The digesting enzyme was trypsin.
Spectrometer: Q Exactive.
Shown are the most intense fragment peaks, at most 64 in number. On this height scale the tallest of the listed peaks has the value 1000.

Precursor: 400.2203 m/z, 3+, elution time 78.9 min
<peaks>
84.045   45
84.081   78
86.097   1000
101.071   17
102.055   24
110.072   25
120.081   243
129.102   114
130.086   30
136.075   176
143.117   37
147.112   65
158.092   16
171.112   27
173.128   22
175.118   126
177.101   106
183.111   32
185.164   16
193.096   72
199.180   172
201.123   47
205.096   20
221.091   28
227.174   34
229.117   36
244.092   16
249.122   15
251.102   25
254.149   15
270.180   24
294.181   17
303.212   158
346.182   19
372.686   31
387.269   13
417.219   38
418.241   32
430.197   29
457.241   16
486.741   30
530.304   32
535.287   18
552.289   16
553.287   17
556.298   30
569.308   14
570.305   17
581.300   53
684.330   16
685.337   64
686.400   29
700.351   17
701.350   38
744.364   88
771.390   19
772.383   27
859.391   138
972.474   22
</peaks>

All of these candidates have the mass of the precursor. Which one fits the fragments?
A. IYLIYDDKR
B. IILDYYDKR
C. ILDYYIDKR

IILDYYDKR, labeled B. Matching the b and y ions to the spectrum gives 3 for A, 11 for B and 6 for C.

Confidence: very strong
Ion assignments: [(84.08, "immonium K-NH3"), (86.10, "immonium L/I"), (136.08, "immonium Y"), (158.09, "y1-NH3"), (175.12, "y1"), (199.18, "a2"), (201.12, "int(LD-CO)"), (227.17, "b2"), (229.12, "int(LD)"), (303.21, "y2"), (372.69, "y5 2+"), (418.24, "y3"), (430.20, "y6 2+"), (486.74, "y7 2+"), (581.30, "y4"), (744.36, "y5"), (859.39, "y6"), (972.47, "y7")]